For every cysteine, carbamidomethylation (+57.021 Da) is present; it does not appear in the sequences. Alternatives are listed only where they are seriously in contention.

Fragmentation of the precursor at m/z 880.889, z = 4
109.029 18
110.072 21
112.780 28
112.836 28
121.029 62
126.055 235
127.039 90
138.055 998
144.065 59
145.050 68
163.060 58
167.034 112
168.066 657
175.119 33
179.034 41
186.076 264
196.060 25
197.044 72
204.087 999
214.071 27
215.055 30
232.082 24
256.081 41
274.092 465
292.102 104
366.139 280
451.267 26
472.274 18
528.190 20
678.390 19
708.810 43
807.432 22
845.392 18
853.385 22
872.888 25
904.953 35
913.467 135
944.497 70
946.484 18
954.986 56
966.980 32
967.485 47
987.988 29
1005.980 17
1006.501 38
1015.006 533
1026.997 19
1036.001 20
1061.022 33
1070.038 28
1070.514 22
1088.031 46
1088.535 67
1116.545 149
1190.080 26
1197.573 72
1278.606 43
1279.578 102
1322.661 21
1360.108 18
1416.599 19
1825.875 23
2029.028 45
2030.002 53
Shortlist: {"FLN[Glycan:HexNAc3Hex4Fuc1NeuAc1]ESYKHEQVYIR": 0.90}
Chemical formula: C149H230N26O71
Explained intensity: 75%
Cleavages seen: 6 of 13
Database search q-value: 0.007
Taxon: Homo sapiens
Peak labels:
110.07 → immonium H
138.06 → HexNAc fragment
144.07 → HexNAc fragment
168.07 → HexNAc-2H2O
175.12 → y1
186.08 → HexNAc-H2O
204.09 → HexNAc
274.09 → NeuAc-H2O
292.10 → NeuAc
366.14 → HexHexNAc
451.27 → y3
528.19 → Hex2HexNAc
678.39 → y5
807.43 → y6
913.47 → Y0++
944.50 → y7
1015.01 → Y1++
1088.03 → Y1+Fuc++
1088.54 → Y1+Fuc++ M+1
1116.55 → Y2++
1197.57 → Y3++
1278.61 → Y4++
1322.66 → y10
2029.03 → Y1

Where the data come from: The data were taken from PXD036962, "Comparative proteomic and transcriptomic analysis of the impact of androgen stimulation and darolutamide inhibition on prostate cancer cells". The specimen is from Homo sapiens. Androgen-sensitive VCaP prostate cancer cells were stimulated with the synthetic androgen R1881 and treated with the AR antagonist darolutamide, and profiled by label-free proteomics at two time points. The study compares protein responses with transcript responses to androgen stimulation and AR inhibition. Proteolysis was carried out with trypsin. Fragment spectra were generated by HCD and measured on Q Exactive Plus.